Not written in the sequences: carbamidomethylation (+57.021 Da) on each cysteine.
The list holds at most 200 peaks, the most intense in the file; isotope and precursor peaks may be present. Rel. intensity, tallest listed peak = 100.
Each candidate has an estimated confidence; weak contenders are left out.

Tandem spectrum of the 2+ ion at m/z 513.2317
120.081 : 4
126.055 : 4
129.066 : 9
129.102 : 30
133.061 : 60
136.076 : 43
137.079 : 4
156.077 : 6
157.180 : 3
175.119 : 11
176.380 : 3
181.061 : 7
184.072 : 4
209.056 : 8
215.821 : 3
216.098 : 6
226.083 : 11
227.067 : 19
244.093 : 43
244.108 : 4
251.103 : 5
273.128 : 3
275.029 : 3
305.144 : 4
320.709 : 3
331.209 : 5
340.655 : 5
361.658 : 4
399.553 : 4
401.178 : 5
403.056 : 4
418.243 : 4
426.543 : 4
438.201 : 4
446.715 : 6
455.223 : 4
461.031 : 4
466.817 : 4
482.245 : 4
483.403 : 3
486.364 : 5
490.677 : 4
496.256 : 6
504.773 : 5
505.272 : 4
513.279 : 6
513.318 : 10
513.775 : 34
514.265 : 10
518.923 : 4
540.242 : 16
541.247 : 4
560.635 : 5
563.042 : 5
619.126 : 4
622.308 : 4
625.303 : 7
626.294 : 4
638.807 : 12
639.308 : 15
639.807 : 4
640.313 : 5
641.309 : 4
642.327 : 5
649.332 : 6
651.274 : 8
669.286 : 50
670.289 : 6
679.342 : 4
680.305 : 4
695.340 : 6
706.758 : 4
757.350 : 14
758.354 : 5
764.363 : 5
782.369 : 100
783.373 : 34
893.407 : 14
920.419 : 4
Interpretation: DQLERDYS
Certainty: 0.99
PTMs: none
Calculated mass: 1024.4462 Da
Matched intensity: 51%
Backbone bonds with an ion: 6 of 7
Matched peaks: 136.076 imm Y, 137.079 imm Y M+1, 216.098 a2, 226.083 b2-H2O, 227.067 b2-NH3, 244.093 b2, 251.103 y2-H2O, 401.178 int ERD, 446.715 y7-H2O²⁺, 514.265 int LERD, 540.242 y4, 541.247 y4 M+1, 642.327 b5, 651.274 y5-H2O, 669.286 y5, 670.289 y5 M+1, 757.350 b6, 758.354 b6 M+1, 764.363 y6-H2O, 782.369 y6, 783.373 y6 M+1, 893.407 y7-NH3, 920.419 b7

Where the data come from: Proteins were subjected to digestion with Asp-N. The fragmentation method was HCD, and the measurements were made on Orbitrap Exploris 480.